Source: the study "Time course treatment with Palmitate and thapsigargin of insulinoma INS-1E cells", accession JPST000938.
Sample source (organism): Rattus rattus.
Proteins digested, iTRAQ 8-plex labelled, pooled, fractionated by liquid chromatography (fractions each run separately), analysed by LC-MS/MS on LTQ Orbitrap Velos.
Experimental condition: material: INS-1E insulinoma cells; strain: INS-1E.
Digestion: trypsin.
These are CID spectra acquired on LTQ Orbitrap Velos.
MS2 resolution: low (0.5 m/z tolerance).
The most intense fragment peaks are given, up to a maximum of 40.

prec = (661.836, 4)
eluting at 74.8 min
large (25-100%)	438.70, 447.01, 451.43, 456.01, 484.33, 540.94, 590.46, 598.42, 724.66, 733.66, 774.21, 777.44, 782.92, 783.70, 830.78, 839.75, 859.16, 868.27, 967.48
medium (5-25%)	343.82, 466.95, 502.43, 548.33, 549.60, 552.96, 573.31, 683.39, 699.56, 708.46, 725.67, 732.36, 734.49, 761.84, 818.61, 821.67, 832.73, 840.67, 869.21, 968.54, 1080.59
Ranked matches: no reliable match
Measured neutral mass: 2643.315 Da